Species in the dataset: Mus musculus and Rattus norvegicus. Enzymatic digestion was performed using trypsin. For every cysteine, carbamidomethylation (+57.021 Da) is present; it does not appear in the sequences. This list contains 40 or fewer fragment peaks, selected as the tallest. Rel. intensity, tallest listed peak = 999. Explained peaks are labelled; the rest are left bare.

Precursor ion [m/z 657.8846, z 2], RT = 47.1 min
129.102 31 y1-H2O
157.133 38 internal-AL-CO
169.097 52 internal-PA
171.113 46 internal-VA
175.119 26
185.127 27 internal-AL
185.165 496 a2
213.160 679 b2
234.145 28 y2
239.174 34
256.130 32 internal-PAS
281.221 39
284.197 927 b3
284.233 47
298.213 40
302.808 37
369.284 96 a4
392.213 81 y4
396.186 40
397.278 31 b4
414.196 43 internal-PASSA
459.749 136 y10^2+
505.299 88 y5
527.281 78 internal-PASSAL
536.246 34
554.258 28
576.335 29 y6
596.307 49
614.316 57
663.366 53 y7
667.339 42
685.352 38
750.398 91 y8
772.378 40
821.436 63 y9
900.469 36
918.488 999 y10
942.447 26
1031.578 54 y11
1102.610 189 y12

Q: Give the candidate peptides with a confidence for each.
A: IVALPASSALSASK
How sure: confident, 99%
Alternatives: none

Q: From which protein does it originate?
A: Metabotropic glycine receptor (Gpr158, D4A6L0, Rattus norvegicus), residues 1183 to 1196.